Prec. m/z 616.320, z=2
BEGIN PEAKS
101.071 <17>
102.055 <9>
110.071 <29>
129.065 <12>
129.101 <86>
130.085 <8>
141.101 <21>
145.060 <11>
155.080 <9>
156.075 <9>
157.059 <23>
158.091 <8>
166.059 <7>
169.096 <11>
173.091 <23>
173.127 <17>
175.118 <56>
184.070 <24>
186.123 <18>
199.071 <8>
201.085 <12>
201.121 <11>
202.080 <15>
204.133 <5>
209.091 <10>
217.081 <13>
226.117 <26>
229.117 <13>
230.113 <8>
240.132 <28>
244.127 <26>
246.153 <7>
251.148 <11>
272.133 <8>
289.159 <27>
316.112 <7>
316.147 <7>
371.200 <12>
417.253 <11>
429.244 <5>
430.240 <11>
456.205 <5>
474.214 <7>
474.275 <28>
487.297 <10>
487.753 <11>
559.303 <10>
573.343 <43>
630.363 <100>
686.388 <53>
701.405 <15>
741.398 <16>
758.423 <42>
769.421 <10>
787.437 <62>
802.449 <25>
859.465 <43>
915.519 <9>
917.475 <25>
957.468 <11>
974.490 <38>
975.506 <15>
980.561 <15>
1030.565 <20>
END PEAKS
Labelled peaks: 175.12 y1 +R, 289.16 y2 +N, 474.28 y3 +K[Carbamidomethyl], 573.34 y4 +V, 630.36 y5 +G, 758.42 y6 +Q, 859.47 y7 +T, 430.24 y7^2, 974.49 y8 +D, 487.75 y8^2, 145.06 b2 +GS, 474.21 b5 +LDT, 158.09 y1-NH3, 272.13 y2-NH3, 741.40 y6-NH3, 371.20 y6-NH3^2, 957.47 y8-NH3, 240.13 b3-H2O, 456.21 b5-H2O, 316.15 int(SLD), 101.07 Q immonium
Leading candidate: GSLDTQGVK[Carbamidomethyl]NR, leaning
Observed mass: 1230.625 Da

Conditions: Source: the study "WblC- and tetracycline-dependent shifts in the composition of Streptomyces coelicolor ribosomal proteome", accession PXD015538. The sample analysed here came from Streptomyces coelicolor A3(2). Experimental condition: strain: A3(2); material: 70S ribosome fraction; genotype: wblC deletion mutant; treatment: tetracycline; dose: 0.25 µg/ml; time: 2 h. The digesting enzyme was trypsin. The instrument in this experiment was Q Exactive; ions were fragmented by HCD.